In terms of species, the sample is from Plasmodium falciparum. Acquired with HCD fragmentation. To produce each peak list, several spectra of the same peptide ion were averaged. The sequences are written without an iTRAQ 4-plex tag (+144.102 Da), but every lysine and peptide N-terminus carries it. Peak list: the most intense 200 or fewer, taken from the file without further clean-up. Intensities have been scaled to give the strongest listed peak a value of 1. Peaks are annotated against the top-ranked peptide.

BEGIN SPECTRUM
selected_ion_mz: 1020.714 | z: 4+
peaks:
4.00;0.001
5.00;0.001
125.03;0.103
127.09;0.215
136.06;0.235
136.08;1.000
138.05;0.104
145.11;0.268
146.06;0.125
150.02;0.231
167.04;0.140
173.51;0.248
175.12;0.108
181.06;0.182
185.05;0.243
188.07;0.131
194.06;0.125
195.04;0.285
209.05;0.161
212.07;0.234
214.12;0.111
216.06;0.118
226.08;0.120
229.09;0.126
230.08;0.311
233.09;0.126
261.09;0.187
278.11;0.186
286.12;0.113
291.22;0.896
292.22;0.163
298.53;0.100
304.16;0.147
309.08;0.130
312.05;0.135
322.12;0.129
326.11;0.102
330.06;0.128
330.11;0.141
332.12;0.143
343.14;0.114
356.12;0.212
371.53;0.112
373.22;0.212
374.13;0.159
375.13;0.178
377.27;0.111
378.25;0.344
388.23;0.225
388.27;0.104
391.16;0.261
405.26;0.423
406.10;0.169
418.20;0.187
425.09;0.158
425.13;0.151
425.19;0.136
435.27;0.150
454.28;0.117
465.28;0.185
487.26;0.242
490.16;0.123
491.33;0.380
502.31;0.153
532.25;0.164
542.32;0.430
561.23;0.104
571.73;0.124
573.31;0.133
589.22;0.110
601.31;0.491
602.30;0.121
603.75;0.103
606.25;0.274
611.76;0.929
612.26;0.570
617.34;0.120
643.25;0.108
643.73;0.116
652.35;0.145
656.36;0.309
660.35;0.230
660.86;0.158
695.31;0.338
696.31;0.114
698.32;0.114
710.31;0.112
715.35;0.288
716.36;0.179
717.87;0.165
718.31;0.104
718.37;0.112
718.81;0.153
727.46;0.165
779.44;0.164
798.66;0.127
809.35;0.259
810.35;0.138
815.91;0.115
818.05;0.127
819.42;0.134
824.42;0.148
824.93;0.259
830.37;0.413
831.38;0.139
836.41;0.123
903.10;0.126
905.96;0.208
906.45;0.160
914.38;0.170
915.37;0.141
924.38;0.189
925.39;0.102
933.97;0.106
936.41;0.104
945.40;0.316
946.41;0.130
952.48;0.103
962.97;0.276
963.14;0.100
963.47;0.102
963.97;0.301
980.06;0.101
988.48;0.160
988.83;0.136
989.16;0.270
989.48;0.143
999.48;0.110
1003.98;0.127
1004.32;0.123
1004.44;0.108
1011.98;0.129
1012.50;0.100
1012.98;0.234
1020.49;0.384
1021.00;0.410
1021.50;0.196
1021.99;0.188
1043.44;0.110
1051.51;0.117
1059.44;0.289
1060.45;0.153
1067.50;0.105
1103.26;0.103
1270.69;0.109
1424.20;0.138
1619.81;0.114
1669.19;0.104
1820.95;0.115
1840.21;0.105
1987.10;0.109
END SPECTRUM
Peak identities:
mz,ion
291.22,y1+
405.26,y2+
542.32,y3+
656.36,y4+
819.42,y5+
660.35,y8++
717.87,y9++
824.42,y11++
905.96,y12++
962.97,y13++
373.22,b2+
487.26,b3+
601.31,b4+
715.35,b5+
830.37,b6+
945.40,b7+
1059.44,b8+
388.23,y2-NH3+
815.91,y11-NH3++
1011.98,y14-NH3++
698.32,b5-NH3+
573.31,a4+
343.14,int NNN
136.08,Imm-Y
145.11,cleaved tag
292.22,y1+ isotope
602.30,b4+ isotope
660.86,y8++ isotope
716.36,b5+ isotope
718.37,y9++ isotope
824.93,y11++ isotope
831.38,b6+ isotope
906.45,y12++ isotope
946.41,b7+ isotope
963.47,y13++ isotope
1012.50,y14-NH3++ isotope
1060.45,b8+ isotope
Proposed peptide: IDNNNDDNYNVDNYNVDNYNVDNNKYNHNK
Reliability: 0.99
Next best: none found
Modified residues: only the fixed ones | Share of listed intensity explained: 33% | Order not shown by the fragments: I1-D2, Y9-D17, N20-V21, N23-K25